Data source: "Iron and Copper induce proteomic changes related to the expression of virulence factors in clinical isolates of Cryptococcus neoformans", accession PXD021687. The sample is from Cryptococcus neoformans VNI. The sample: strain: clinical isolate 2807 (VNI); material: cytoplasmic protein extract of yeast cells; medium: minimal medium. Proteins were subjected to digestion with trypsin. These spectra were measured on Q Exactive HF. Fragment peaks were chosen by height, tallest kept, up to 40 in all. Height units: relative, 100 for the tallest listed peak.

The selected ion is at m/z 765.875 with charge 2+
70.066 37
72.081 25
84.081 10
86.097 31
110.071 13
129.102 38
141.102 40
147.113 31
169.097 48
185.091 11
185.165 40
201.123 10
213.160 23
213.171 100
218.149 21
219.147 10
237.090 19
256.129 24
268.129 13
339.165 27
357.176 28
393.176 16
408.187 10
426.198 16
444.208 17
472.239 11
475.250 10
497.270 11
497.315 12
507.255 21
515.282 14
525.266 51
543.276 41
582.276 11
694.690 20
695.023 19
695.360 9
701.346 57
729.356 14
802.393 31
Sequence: APSTSVWTPEQEAK (0.98)
PTMs: none
Formula: C67H103N17O24
Monoisotopic mass: 1529.7362 Da
Backbone bonds with an ion: 10 of 13
Species: Cryptococcus neoformans
Residues the ladder does not order: A1-P2, P9-E10, Q11-E12
Matched peaks: y1+ = 147.113; y2+ = 218.149; y4+ = 475.250; y6+ = 701.346; y7+ = 802.393; b2+ = 169.097; b3+ = 256.129; b4+ = 357.176; b5+ = 444.208; b6+ = 543.276; b7+ = 729.356; y1-H2O+ = 129.102; y2-NH3+ = 201.123; b4-H2O+ = 339.165; b5-H2O+ = 426.198; b6-H2O+ = 525.266; a2+ = 141.102; a6+ = 515.282; PS internal = 185.091; PSTSV internal = 472.239; Imm-P = 70.066; Imm-V = 72.081; Imm-K-NH3 = 84.081